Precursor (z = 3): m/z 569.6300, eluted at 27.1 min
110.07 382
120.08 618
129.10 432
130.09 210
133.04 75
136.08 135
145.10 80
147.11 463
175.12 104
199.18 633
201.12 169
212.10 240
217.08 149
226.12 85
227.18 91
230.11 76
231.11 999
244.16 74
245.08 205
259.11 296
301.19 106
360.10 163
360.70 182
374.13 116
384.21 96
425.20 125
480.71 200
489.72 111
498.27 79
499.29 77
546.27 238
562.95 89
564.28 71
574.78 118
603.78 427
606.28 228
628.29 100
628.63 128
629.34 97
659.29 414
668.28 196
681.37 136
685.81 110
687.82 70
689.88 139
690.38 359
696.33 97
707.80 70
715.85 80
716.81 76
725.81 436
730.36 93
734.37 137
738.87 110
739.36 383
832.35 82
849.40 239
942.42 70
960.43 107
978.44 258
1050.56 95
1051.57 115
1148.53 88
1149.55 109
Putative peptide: KTVTSVLEEC[+57.0215]EQRK, highly likely, 90%
Precursor mass error: +0.8 ppm | Share of listed intensity explained: 24% | Backbone bonds with an ion: 5 of 13 | Organism: Homo sapiens | Precursor neutral mass: 1705.868 Da
Peak identities:
110.07 382 ?
120.08 618 ?
129.10 432 y1-H2O
130.09 210 y1-NH3
133.04 75 imm(C(cam))
136.08 135 ?
145.10 80 ?
147.11 463 y1
175.12 104 ?
199.18 633 ?
201.12 169 ?
212.10 240 ?
217.08 149 ?
226.12 85 ?
227.18 91 ?
230.11 76 ?
231.11 999 ?
244.16 74 ?
245.08 205 ?
259.11 296 ?
301.19 106 ?
360.10 163 ?
360.70 182 ?
374.13 116 ?
384.21 96 ?
425.20 125 y6++
480.71 200 y7-H2O++
489.72 111 y7++
498.27 79 ?
499.29 77 b5-H2O
546.27 238 y8++
562.95 89 ?
564.28 71 ?
574.78 118 ?
603.78 427 ?
606.28 228 ?
628.29 100 ?
628.63 128 ?
629.34 97 ?
659.29 414 ?
668.28 196 ?
681.37 136 ?
685.81 110 ?
687.82 70 ?
689.88 139 ?
690.38 359 ?
696.33 97 ?
707.80 70 ?
715.85 80 ?
716.81 76 ?
725.81 436 ?
730.36 93 y12-H2O++
734.37 137 ?
738.87 110 ?
739.36 383 y12++
832.35 82 ?
849.40 239 y6
942.42 70 ?
960.43 107 y7-H2O
978.44 258 y7
1050.56 95 ?
1051.57 115 ?
1148.53 88 ?
1149.55 109 ?

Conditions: Species in the dataset: Homo sapiens and Mus musculus. Experimental condition: strain: C57BL/6; material: cerebellum; genotype: wild type; extract: whole tissue lysate (8 M urea); method: Orbitrap Exploris 480. For digestion, trypsin was used. Fragmentation used: HCD.